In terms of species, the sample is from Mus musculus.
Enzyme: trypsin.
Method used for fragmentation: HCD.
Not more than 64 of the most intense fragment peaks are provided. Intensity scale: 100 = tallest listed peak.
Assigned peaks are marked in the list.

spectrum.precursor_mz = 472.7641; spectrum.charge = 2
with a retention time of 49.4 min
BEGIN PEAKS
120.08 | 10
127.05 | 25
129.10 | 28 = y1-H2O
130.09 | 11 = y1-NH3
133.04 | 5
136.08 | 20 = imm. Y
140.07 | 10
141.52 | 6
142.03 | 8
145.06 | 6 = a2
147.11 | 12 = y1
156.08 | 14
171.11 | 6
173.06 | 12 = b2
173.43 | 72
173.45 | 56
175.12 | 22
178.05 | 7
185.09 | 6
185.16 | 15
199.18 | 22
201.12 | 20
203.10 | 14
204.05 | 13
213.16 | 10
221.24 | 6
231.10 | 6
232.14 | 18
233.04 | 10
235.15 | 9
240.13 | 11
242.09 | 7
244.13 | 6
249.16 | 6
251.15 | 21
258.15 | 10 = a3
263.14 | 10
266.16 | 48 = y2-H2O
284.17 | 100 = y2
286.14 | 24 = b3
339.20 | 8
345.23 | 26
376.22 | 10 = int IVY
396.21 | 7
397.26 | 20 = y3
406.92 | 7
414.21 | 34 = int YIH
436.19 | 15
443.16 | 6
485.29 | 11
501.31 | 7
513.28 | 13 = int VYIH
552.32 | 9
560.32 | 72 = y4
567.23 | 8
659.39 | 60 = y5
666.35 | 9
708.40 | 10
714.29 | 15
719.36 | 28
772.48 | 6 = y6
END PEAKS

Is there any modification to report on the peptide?
No, none.

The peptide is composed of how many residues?
The peptide is 8 residues long.

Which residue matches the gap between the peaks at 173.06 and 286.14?
Delta = 113.08; match: leucine or isoleucine (L/I) (residue mass 113.08).

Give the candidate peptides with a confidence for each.
GDIVYIHK (near certain, 99%)

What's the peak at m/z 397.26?
You are looking at y3 at m/z 397.26, which corresponds to the last 3 residues (IHK), charge 1+.

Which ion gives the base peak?
Peak m/z 284.17 -> y2: the last 2 residues (HK), charge 1+.

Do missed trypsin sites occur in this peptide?
None were missed.

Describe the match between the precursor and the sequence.
Theoretical m/z 472.7636; mass error +1.0 ppm.